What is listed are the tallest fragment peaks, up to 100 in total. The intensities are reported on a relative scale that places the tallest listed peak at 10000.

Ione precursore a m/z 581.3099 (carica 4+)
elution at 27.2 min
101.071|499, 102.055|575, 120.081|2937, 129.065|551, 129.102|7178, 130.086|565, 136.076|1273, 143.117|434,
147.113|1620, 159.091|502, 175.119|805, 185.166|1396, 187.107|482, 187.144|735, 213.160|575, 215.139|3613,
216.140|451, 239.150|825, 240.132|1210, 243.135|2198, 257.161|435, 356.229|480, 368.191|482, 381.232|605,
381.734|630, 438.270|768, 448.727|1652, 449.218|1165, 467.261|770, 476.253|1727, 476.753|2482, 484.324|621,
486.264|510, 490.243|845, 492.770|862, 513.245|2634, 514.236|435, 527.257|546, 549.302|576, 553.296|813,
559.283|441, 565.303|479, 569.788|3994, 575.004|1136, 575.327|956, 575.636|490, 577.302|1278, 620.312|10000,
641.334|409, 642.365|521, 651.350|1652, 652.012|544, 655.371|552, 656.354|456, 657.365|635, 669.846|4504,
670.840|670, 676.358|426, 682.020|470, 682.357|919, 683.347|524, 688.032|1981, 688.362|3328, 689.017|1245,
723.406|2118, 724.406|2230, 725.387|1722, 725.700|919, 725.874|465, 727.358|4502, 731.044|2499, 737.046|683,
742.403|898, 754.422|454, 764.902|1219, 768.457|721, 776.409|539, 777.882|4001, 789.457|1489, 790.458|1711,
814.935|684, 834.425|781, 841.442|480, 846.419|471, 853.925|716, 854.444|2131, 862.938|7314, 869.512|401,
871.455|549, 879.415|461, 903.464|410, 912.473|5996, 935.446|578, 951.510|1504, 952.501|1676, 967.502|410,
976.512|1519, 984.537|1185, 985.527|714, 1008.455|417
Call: IEQKVGLTDVTLEYSRPSMR (confident)
Modified residues: none; Calculated mass: 2321.2049 Da; Error: +2.4 ppm; Intensity explained: 48%; Cleavages seen: 15 of 19
Annotation: 175.119 [y1], 490.243 [y4], 448.727 [y7²⁺], 513.245 [y8²⁺], 569.788 [y9²⁺], 620.312 [y10²⁺], 669.846 [y11²⁺], 727.358 [y12²⁺], 777.882 [y13²⁺], 834.425 [y14²⁺], 862.938 [y15²⁺], 575.636 [y15³⁺], 912.473 [y16²⁺], 976.512 [y17²⁺], 651.350 [y17³⁺], 737.046 [y19³⁺], 243.135 [b2], 655.371 [b6], 768.457 [b7], 869.512 [b8], 984.537 [b9], 492.770 [b9²⁺], 879.415 [y7-NH3], 1008.455 [y8-NH3], 853.925 [y15-H2O²⁺], 903.464 [y16-H2O²⁺], 967.502 [b9-NH3], 215.139 [a2], 257.161 [internal QK], 356.229 [internal QKV], 101.071 [immonium Q], 102.055 [immonium E], 136.076 [immonium Y], 216.140 [a2+i]

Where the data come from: Organisms in this study: Cellulophaga lytica and Pseudosulfitobacter pseudonitzschiae. Conditions of this sample: material: cells from agar colonies; medium: RMAR agar (1.2% agar). The sample was digested using trypsin. The instrument in this experiment was Orbitrap Exploris 480; ions were fragmented by HCD.